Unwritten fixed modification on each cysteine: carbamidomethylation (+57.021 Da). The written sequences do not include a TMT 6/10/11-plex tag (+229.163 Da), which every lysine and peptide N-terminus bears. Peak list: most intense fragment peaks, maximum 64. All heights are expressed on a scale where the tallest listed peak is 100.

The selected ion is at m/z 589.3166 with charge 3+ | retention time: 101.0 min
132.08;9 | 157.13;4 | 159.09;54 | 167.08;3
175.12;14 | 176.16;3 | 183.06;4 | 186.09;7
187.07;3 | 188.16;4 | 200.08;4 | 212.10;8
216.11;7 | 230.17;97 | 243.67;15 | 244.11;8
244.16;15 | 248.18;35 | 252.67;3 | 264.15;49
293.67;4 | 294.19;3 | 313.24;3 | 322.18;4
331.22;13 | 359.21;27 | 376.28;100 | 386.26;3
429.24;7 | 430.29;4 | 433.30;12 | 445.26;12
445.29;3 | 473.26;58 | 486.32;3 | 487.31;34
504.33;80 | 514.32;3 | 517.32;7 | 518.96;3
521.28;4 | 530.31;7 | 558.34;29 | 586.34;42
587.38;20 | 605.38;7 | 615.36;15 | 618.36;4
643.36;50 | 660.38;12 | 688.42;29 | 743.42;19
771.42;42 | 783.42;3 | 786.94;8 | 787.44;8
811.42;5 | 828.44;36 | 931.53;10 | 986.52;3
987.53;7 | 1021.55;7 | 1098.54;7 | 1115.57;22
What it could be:
#1 ENLGQGWM[Oxidation]TQK: almost certain
Molecular formula: C71[13C]8H126N18[15N]2O23S; Bond coverage: 9 of 10; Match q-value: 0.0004; From protein: Epoxide hydrolase 1 (EPHX1, P07099); Location: 376-386; Organism: Homo sapiens; Order not shown by the fragments: W7-M8
Explained peaks:
159.09,immonium W
186.09,internal GQ
216.11,internal GW-CO
230.17,intact tag
244.11,internal GW
244.16,y2-NH3^2
252.67,y2^2
294.19,y3-H2O^2
331.22,a1
359.21,b1
376.28,y1
445.26,a2
473.26,b2
486.32,y2-H2O
487.31,y2-NH3
504.33,y2
558.34,a3
586.34,b3
605.38,y3
615.36,a4
643.36,b4
688.42,y4-CH4SO
743.42,a5
771.42,b5
811.42,b6-NH3
828.44,b6

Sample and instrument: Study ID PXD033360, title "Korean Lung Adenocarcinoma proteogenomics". Taxonomy: Homo sapiens. Conditions of this sample: material: lung tissue; clinical group: never-smoker lung adenocarcinoma without EGFR or ALK alteration; extract: tryptic peptides, high-pH reversed-phase fraction, global proteome; fraction: 4. Protein cleavage by trypsin. MS/MS on Q Exactive, fragmentation by HCD.